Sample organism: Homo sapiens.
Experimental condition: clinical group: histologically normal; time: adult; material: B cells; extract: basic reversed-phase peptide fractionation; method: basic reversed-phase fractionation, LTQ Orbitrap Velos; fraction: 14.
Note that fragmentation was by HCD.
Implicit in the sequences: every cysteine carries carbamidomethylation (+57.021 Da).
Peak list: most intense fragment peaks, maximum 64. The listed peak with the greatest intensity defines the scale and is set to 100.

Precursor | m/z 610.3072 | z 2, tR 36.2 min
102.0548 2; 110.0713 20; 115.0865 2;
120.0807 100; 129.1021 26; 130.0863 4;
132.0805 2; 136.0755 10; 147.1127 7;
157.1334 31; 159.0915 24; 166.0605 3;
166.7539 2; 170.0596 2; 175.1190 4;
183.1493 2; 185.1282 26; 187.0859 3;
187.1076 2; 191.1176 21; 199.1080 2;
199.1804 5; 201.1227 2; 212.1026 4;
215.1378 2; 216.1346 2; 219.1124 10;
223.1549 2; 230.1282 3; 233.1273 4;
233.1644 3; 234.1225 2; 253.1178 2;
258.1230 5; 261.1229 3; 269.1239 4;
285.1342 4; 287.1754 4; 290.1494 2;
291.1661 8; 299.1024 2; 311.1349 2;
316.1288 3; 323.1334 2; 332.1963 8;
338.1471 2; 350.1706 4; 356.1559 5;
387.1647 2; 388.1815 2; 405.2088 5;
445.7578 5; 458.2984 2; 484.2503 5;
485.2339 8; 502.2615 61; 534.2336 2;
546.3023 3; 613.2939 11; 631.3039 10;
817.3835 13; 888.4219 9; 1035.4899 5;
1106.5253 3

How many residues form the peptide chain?
11 amino acid residues.

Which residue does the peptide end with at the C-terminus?
Lysine, symbol K.

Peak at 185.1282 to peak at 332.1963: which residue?
The match is phenylalanine (F): gap 147.0681, residue mass 147.0684.

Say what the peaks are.
| m/z | ion |
|---|---|
| 120.0807 | immonium F |
| 502.2615 | y5 |
| 157.1334 | a2 |
| 185.1282 | b2 |
| 129.1021 | y1-H2O |
| 159.0915 | immonium W |
| 191.1176 | int AF-CO |
| 817.3835 | y7 |
| 613.2939 | y6-H2O |
| 219.1124 | int AF |
| 631.3039 | y6 |
| 888.4219 | y8 |
| 332.1963 | b3 |
| 485.2339 | y5-NH3 |
| 291.1661 | y3 |
| 147.1127 | y1 |
| 258.1230 | int AW |
| 484.2503 | y5-H2O |
| 356.1559 | int PNGS |
| 1035.4899 | y9 |
| 405.2088 | y4 |
| 269.1239 | int PNG |
| 212.1026 | int PN |
| 130.0863 | y1-NH3 |
| 316.1288 | int WE |
| 230.1282 | int AW-CO |
| 1106.5253 | y10 |
| 290.1494 | int AFA |
| 534.2336 | int FAWE |
| 388.1815 | y4-NH3 |
| 102.0548 | immonium E |
| 387.1647 | int AWE |
| 216.1346 | y2-H2O |

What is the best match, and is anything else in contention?
IAFAWEPNGSK (0.99)

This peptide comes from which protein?
Eukaryotic translation initiation factor 3 subunit B (EIF3B, P55884), residues 566 to 576.

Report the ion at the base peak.
m/z 120.0807, ion immonium F, the immonium ion of phenylalanine.

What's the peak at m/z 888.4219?
It is y8 at m/z 888.4219: the last 8 residues (AWEPNGSK), charge 1+.

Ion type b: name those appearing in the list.
b2 and b3.